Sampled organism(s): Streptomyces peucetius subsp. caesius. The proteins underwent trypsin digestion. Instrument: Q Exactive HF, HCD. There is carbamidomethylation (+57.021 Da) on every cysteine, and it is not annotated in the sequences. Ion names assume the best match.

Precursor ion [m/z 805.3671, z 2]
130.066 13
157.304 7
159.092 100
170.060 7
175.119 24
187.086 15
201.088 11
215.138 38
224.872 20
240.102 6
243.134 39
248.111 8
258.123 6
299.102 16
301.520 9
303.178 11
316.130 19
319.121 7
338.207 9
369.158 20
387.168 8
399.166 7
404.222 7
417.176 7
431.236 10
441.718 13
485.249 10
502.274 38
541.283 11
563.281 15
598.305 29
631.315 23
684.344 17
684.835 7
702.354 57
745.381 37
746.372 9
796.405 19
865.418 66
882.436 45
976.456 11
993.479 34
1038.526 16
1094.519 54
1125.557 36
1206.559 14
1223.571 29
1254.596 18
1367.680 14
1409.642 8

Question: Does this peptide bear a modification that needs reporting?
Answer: The answer is no.

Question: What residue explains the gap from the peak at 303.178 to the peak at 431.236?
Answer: The spacing of 128.058 matches glutamine (Q), whose residue mass is 128.059.

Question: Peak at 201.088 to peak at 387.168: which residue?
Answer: Spacing 186.080 -> tryptophan (W), residue mass 186.079.

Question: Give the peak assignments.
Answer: 175.119 [y1 +R] | 303.178 [y2 +Q] | 431.236 [y3 +Q] | 502.274 [y4 +A] | 631.315 [y5 +E] | 702.354 [y6 +A] | 865.418 [y7 +Y] | 993.479 [y8 +Q] | 1094.519 [y9 +T] | 1223.571 [y10 +E] | 1409.642 [y11 +W] | 201.088 [b2 +EA] | 387.168 [b3 +W] | 485.249 [y4-NH3] | 684.344 [y6-H2O] | 976.456 [y8-NH3] | 1206.559 [y10-NH3] | 369.158 [b3-H2O] | 258.123 [int(AW)] | 316.130 [int(WE)] | 399.166 [int(WET-H2O)] | 417.176 [int(WET)] | 159.092 [imm. W]

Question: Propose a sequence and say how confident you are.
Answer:
1. EAWETQYAEAQQR - very high
Apparently also in the isolation window: ELLESGVHFGHQTR (2+), giving 243.134 [b2] | 541.283 [y4] | 598.305 [y5] | 882.436 [y7] | 1038.526 [y9] | 1125.557 [y10] | 1254.596 [y11] | 1367.680 [y12]